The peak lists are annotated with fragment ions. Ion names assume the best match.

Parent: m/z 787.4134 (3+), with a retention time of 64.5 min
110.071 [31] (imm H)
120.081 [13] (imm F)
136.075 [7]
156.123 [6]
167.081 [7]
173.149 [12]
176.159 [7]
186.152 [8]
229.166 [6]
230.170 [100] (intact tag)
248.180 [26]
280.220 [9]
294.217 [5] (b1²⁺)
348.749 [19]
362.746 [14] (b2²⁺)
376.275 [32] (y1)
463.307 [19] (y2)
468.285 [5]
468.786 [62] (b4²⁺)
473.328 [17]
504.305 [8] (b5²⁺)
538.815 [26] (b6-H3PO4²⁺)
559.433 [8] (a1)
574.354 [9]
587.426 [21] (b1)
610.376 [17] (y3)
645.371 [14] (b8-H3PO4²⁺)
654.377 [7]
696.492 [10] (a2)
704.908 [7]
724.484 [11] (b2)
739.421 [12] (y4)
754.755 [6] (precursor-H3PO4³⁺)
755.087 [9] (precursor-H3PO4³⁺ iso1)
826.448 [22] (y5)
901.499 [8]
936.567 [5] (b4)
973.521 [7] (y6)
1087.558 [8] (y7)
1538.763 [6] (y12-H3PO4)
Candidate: (tmt)-K(tmt)HPDAS(ph)VNFSEFSK(tmt) (prob. 99%)
Modifications: a TMT 6/10/11-plex tag on the N-terminus, a TMT 6/10/11-plex tag on K1, phosphorylation on S6 and a TMT 6/10/11-plex tag on K14; Formula: C95[13C]12H166N22[15N]3O32P; Bond coverage: 11 of 13; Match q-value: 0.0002; Taxon: Homo sapiens

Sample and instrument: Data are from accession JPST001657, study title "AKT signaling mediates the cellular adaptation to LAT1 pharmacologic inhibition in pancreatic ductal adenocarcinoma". This sample is of Homo sapiens origin. Digestion enzyme: trypsin. MS instrument: Q Exactive.